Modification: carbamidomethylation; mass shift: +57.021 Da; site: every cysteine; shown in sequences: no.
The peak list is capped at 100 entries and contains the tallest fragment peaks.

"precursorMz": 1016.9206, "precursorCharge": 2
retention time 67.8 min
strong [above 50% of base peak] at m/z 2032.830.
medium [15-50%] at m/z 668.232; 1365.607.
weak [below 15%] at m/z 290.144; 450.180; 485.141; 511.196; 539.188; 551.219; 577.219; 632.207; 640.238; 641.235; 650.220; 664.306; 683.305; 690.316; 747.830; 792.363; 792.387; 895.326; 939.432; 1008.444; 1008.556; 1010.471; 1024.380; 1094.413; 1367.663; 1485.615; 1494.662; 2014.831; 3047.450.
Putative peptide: CSSGFEPEEAFQITCDR (near certain, 99%)
Modifications: only the fixed ones | Elemental formula: C84H125N23O32S2 | Mass error: -1.8 ppm | Bonds covered: 9 of 16 | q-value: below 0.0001 | Neutral mass: 2031.827 Da | Order not fixed by the main ion series: C1-F5, P7-E9, D16-R17
Peaks accounted for: y2 at 290.144 | y3 at 450.180 | a5 at 511.196 | b5 at 539.188 | y4 at 551.219 | a6 at 640.238 | b6-H2O at 650.220 | y5 at 664.306 | b6 at 668.232 | y11^2+ at 683.305 | y12^2+ at 747.830 | y6 at 792.363 | y7 at 939.432 | y8 at 1010.471 | b10 at 1094.413 | y11 at 1365.607 | y12 at 1494.662 | prec at 2032.830

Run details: The sample was digested using trypsin. Measurements were performed with timsTOF Pro as the instrument.